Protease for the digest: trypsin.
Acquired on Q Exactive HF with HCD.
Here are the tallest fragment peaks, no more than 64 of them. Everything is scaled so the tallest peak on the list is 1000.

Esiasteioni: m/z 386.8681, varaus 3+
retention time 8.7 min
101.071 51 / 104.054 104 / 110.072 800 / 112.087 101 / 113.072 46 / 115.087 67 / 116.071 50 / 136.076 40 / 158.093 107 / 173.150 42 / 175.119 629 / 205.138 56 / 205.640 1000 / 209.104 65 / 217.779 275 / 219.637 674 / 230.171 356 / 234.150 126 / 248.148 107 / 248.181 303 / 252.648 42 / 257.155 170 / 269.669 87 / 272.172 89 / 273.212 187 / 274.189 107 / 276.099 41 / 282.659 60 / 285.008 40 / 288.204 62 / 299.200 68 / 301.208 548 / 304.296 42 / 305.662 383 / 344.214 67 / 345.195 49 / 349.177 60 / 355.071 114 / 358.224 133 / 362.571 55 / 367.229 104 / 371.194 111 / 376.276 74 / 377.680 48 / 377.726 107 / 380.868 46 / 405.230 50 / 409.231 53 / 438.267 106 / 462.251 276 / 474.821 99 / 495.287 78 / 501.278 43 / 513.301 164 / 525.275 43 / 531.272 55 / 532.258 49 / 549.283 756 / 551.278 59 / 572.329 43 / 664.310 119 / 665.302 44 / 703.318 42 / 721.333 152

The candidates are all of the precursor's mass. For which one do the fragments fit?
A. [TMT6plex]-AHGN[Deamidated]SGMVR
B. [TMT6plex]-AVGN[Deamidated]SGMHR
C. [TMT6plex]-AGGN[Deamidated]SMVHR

[TMT6plex]-AHGN[Deamidated]SGMVR (A). Looking at matched b and y ions, we get 14 for A, 3 for B and 3 for C.

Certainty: 0.99
Annotation: imm. M = 104.054, imm. H = 110.072, imm. R-NH3 = 112.087, y1-NH3 = 158.093, y1 = 175.119, b2++ = 219.637, intact tag = 230.171, b3++ = 248.148, a1 = 273.212, y2 = 274.189, int(SGM) = 276.099, b1 = 301.208, b4++ = 305.662, b5++ = 349.177, p-H2O+++ = 380.868, y3 = 405.230, b2 = 438.267, y4 = 462.251, b3 = 495.287, y5-H2O = 531.272, y5-NH3 = 532.258, y5 = 549.283, y6 = 664.310, y7-H2O = 703.318, y7 = 721.333